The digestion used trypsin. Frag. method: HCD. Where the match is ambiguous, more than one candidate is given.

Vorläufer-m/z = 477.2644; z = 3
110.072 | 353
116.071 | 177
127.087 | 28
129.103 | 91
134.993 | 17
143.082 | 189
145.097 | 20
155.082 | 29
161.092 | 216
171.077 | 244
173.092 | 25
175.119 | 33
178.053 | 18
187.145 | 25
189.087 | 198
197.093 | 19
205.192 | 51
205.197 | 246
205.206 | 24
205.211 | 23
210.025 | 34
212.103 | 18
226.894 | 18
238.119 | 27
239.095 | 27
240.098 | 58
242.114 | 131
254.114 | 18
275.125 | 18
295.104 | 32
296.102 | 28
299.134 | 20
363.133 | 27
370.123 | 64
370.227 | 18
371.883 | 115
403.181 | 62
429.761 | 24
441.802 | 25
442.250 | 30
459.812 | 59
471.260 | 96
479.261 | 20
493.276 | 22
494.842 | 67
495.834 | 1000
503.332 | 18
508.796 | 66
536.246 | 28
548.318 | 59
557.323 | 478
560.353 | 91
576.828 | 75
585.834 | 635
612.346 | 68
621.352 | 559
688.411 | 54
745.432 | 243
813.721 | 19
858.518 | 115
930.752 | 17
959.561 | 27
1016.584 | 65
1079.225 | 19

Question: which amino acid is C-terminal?
Lysine, symbol K.

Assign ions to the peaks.
503.332 y4, 560.353 y5, 688.411 y6, 745.432 y7, 858.518 y8, 429.761 y8++, 959.561 y9, 1016.584 y10, 508.796 y10++, 557.323 y11++, 585.834 y12++, 621.352 y13++, 189.087 b2, 129.103 y1-H2O, 548.318 y11-H2O++, 576.828 y12-H2O++, 612.346 y13-H2O++, 171.077 b2-H2O, 242.114 b3-H2O, 299.134 b4-H2O, 161.092 a2, 471.260 p-H2O+++, 127.087 int(GP-CO), 145.097 int(TA-CO), 155.082 int(GP), 173.092 int(TA), 212.103 int(GPG)

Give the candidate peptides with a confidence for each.
  STAGPGTLGQGSLRK: 99%